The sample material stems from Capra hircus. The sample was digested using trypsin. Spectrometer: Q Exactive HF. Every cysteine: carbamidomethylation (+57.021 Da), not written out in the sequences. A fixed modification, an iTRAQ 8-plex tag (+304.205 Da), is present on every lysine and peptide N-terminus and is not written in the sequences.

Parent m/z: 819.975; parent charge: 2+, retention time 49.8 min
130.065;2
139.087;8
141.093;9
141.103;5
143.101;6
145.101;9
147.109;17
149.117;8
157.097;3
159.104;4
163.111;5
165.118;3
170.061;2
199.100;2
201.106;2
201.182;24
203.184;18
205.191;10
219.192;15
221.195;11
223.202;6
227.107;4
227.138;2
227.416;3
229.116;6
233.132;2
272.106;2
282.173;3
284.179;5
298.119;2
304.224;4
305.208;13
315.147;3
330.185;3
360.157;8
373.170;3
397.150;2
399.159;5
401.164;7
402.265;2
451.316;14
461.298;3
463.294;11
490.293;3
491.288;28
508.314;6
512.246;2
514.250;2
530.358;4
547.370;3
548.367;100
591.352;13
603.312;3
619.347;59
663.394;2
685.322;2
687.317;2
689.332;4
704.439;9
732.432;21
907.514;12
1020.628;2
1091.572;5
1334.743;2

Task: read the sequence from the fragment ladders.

The precursor ion at m/z 819.975 carries charge 2+, so its neutral mass is 1637.935 Da.

y ladder as read from the C-terminus, with water plus a proton (19.018) as the base:
y1 451.316: +432.298 = K(+304.21)
y2 548.367: +97.051 = P
y3 663.394: +115.027 = D
y5 907.514: +244.120 = a gap consistent with F + P, or L/I + M
Whole peptide (MH+) minus the last y ion: 731.43 = a stretch of undetermined residues

In the b series, reading runs from the N-terminus and begins at a proton (1.007):
b1 491.288: +490.281 = W with the terminal +304.21
b2 619.347: +128.059 = Q
b3 732.432: +113.085 = L/I
b? 1091.572: +359.140 = a stretch of undetermined residues
How far from the last b ion to MH+ minus water? 529.36 = a gap consistent with K(+304.21) + P

From these steps alone: WQL<244.120>DPK. Each L may be isoleucine.

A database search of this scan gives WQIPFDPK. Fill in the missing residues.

PF weighs 244.121, for the gap of 244.120.
Calculated mass 1637.939 Da; observed 1637.935 Da.

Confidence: near certain
Assignments: 548.367 = y2, 619.347 = b2, 491.288 = b1, 732.432 = b3, 451.316 = y1, 591.352 = a2, 907.514 = y5, 463.294 = a1, 704.439 = a3, 1091.572 = b6, 530.358 = y2-18, 663.394 = y3